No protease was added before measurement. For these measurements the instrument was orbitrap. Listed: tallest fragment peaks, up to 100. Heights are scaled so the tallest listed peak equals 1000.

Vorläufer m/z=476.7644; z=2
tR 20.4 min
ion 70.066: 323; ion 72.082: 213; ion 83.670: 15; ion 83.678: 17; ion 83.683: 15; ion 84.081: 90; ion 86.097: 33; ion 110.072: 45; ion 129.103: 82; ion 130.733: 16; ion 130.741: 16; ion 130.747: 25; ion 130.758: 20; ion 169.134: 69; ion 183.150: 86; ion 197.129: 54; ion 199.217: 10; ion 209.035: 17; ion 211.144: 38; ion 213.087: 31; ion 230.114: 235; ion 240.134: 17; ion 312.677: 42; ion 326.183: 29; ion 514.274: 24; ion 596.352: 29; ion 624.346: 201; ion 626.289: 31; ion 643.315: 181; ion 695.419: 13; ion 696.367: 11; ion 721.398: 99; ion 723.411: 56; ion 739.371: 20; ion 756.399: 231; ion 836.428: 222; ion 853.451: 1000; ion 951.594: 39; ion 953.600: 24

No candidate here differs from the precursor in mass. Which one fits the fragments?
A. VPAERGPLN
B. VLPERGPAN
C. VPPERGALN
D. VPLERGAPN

Answer D: VPLERGAPN. b and y ions matched to peaks: 3 for A, 3 for B, 3 for C and 7 for D.

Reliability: near certain
Annotation: 853.451 is y8, 70.066 is imm. P, 230.114 is y2, 756.399 is y7, 836.428 is y8-NH3, 72.082 is imm. V, 624.346 is internal PLERGA, 643.315 is y6, 183.150 is internal PL-CO, 169.134 is a2, 723.411 is b7, 197.129 is b2, 211.144 is internal PL, 86.097 is imm. L/I, 626.289 is y6-NH3, 213.087 is y2-NH3, 514.274 is y5, 739.371 is y7-NH3, 695.419 is a7